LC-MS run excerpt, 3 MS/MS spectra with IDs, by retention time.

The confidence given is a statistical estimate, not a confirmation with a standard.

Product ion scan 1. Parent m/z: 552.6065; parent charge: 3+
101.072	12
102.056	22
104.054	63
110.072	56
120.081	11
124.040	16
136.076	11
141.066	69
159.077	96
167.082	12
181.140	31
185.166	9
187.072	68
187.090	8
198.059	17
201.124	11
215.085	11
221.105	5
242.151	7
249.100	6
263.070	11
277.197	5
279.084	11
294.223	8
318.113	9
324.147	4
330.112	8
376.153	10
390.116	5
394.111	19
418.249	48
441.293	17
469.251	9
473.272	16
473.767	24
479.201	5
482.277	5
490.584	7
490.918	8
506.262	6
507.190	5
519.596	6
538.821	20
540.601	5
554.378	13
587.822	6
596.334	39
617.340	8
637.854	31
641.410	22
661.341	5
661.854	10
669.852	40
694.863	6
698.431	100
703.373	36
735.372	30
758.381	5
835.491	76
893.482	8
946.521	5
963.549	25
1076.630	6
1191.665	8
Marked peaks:
- 698.431: y6
- 159.077: a2
- 835.491: y7
- 187.072: b2
- 104.054: imm(M)
- 110.072: imm(H)
- 418.249: y7^2
- 669.852: y11^2
- 596.334: y10^2
- 703.373: y12-CH4SO^2
- 181.140: y1
- 637.854: y11-CH4SO^2
- 735.372: y12^2
- 963.549: y8
- 473.767: y8-NH3^2
- 641.410: y5
- 102.056: imm(E)
- 538.821: y9^2
- 394.111: internal MM[Oxidation]D
- 441.293: y3
- 473.272: y8-H2O^2
- 554.378: y4
- 101.072: imm(Q)
- 263.070: internal M[Oxidation]D
- 120.081: imm(F)
- 279.084: internal MM[Oxidation]
- 201.124: internal SL
- 376.153: internal M[Oxidation]DL
- 318.113: b3
- 1191.665: y10
- 490.918: y12^3 M+1
- 294.223: y2
- 490.584: y12^3
- 242.151: internal LQ
- 587.822: y10-NH3^2
- 1076.630: y9
- 661.341: y11-NH3^2
- 946.521: y8-NH3
- 482.277: y8^2
- 277.197: y2-NH3
Call: GEMM[Oxidation]DLQHGSLFLR[Label:13C(6)]
Reliability: fairly high
Mods: oxidation on M4 and a heavy SILAC label on R14 | Bonds covered: 12 of 13 | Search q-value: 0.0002 | Protein: L-lactate dehydrogenase A chain (LDHA, P00338) | Location: 60-73

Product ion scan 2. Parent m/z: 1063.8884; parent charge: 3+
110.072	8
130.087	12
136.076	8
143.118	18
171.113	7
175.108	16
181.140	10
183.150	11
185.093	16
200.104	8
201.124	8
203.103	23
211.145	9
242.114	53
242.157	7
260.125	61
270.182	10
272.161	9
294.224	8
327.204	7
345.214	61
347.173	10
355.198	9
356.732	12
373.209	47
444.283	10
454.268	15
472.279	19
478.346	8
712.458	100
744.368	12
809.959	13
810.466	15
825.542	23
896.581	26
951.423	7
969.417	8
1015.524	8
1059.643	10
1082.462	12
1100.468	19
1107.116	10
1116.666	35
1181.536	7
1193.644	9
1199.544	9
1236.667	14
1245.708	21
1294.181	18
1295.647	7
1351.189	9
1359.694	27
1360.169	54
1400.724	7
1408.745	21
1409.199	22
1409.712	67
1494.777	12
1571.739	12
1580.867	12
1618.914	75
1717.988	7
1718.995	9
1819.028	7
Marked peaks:
- 712.458: y6
- 1618.914: y14
- 260.125: b3
- 345.214: a4
- 242.114: b3-H2O
- 373.209: b4
- 1116.666: y10
- 1359.694: y25^2
- 896.581: y8
- 203.103: b2
- 825.542: y7
- 1245.708: y11
- 472.279: b5
- 1294.181: y24^2
- 143.118: internal GI-CO
- 175.108: a2
- 185.093: b2-H2O
- 810.466: y14^2 M+1
- 454.268: b5-H2O
- 1236.667: y23^2
- 809.959: y14^2
- 356.732: y6^2
- 1571.739: b16
- 183.150: internal PI-CO
- 181.140: y1
- 270.182: internal GIV
- 1059.643: y9
- 1107.116: y20^2
- 444.283: a5
- 1351.189: y25-NH3^2
- 211.145: internal PI
- 1718.995: y15 M+1
- 272.161: internal TGI
- 355.198: b4-H2O
- 294.224: y2
- 136.076: imm(Y)
- 201.124: internal VT
- 478.346: y4
- 110.072: imm(H)
- 1717.988: y15
- 1400.724: y26-NH3^2
- 1819.028: y16
- 171.113: internal GI
Call: TTGIVMDSGDGVTHTVPIYEGYALPHAILR[Label:13C(6)]
Reliability: high
Mods: a heavy SILAC label on R30 | Bonds covered: 19 of 29 | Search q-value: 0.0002

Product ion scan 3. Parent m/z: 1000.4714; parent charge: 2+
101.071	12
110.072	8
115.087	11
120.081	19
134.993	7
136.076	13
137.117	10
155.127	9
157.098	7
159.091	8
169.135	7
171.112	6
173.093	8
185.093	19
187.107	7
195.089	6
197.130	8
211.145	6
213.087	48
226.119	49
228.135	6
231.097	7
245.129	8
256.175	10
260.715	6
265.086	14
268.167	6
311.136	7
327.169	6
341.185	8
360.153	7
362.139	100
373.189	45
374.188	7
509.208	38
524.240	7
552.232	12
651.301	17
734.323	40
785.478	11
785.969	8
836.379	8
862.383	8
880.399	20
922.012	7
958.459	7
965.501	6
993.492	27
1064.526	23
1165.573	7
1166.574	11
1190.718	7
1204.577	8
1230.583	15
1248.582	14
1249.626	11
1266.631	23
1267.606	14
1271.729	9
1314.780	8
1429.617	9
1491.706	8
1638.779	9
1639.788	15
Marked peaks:
- 362.139: y3
- 226.119: internal PQ
- 213.087: internal PD
- 373.189: internal PQF
- 734.323: y6
- 509.208: y4
- 993.492: b9
- 1266.631: b12
- 1064.526: b10
- 880.399: b8
- 120.081: imm(F)
- 185.093: internal PD-CO
- 651.301: b6
- 1639.788: b15 M+1
- 1230.583: y11-H2O
- 265.086: y2
- 1248.582: y11
- 101.071: imm(Q)
- 552.232: b5
- 1638.779: b15
- 159.091: imm(W)
- 245.129: internal FP
- 173.093: internal AT
- 110.072: imm(H)
- 862.383: b8-H2O
- 1165.573: b11
- 360.153: internal FPD
- 524.240: a5
- 327.169: internal TPQ
- 195.089: b2
- 965.501: a9
Call: GHNGWVTQIATTPQFPDM
Reliability: high
Mods: none | Bonds covered: 12 of 17 | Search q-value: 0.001 | Protein: Small ribosomal subunit protein RACK1 (RACK1, P63244) | Location: 13-30

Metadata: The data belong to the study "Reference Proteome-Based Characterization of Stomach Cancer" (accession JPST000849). The sample under study is from Homo sapiens. Quantitative proteomic characterization of stomach (gastric) cancer cell lines using a SILAC-labelled reference proteome as an internal standard. Several gastric cancer cell lines (SNU-1, SNU-5, SNU-16, MKN-45, MKN-74) were analysed with replicates and peptide fractionation. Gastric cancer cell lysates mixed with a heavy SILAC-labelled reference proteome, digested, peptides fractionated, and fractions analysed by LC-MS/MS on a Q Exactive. Experimental condition: strain: SNU-16; material: cells; health: stomach cancer; fraction: fraction 6. Digestion of the proteins employed trypsin. Tandem mass spectra were obtained on Q Exactive by means of HCD fragmentation.